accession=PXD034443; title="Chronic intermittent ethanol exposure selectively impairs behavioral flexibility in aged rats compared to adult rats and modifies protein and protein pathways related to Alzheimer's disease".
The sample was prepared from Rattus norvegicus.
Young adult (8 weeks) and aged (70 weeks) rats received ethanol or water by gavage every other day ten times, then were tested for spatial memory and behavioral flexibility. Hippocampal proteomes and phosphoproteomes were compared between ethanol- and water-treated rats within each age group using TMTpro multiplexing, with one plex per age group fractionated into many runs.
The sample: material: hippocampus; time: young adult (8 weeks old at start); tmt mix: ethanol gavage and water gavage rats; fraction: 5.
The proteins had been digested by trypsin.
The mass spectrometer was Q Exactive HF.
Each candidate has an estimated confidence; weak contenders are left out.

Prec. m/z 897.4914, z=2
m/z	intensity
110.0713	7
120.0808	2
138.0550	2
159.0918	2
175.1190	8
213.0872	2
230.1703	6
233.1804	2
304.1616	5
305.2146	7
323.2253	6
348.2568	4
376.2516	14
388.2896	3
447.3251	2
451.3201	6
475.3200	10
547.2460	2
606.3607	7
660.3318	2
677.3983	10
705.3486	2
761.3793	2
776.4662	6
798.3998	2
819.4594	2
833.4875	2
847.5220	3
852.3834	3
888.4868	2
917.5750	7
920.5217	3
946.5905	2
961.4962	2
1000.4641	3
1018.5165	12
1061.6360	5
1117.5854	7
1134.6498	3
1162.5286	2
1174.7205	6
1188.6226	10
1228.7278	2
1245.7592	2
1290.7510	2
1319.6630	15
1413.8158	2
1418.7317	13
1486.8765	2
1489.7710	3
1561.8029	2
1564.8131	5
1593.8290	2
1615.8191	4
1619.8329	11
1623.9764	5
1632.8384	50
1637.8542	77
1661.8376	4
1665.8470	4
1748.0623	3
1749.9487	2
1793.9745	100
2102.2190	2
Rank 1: (+304.21)-AVMAVGSLTINEER (0.99)
Elemental formula: C70[13C]7H133N19[15N]2O25S
Calculated mass: 1792.9678 Da
Precursor error: +0.3 ppm
Matched intensity: 49%
Backbone bonds with an ion: 12 of 13
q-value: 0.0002
Protein's organism: Rattus norvegicus
Order taken from the database: N11-E12
What each peak is: 175.12: y1; 304.16: y2; 547.25: y4; 660.33: y5; 761.38: y6; 961.50: y8; 1018.52: y9; 1117.59: y10; 1188.62: y11; 1319.66: y12; 1418.73: y13; 376.25: b1; 475.32: b2; 606.36: b3; 677.40: b4; 776.47: b5; 833.49: b6; 920.52: b7; 1134.65: b9; 348.26: a1; 447.33: a2; 888.49: precursor-H2O^2; 1793.97: precursor; 305.21: whole tag